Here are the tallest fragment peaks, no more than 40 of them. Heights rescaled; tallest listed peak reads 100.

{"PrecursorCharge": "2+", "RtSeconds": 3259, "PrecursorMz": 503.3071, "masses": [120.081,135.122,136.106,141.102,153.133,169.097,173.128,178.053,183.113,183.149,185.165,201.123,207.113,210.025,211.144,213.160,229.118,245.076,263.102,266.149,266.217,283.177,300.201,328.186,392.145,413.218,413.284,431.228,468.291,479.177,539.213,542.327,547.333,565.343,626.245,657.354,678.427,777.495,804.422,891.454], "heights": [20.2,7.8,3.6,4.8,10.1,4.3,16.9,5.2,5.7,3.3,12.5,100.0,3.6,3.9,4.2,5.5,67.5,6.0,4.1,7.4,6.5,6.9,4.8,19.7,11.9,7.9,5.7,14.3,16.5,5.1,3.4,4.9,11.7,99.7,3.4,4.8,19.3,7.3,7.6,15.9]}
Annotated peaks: 120.081 (imm. F), 135.122 (y(1)-H2O), 136.106 (y(1)-NH3), 141.102 (PA-CO internal), 153.133 (y(1)), 169.097 (PA internal), 183.149 (IP-CO internal), 185.165 (LV-CO internal), 201.123 (a(2)), 211.144 (IP internal), 213.160 (LV internal), 229.118 (b(2)), 266.149 (PPA internal), 283.177 (y(5)²⁺), 300.201 (y(2)), 328.186 (b(3)), 413.218 (PPAF internal), 468.291 (y(4)), 565.343 (y(5)), 678.427 (y(6)), 777.495 (y(7))
Candidate: DLVIPPAFK(+6)
Estimated probability: 99%
Close rivals: none found
Mods: a heavy SILAC label on K9 | Matched intensity: 75% | Cleavages seen: 6 of 8 | Source protein: Titin (Ttn, A2ASS6) | Protein positions: 23932-23940 | Measured neutral mass: 1004.600 Da | Residues whose order the peaks leave open: D1-L2, P6-A7

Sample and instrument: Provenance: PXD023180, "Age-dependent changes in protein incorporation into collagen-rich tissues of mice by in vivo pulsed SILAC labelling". In terms of species, the sample is from Mus musculus. The sample: treatment: pulsed SILAC heavy lysine diet. The protein sample was treated with trypsin for digestion. These are HCD spectra.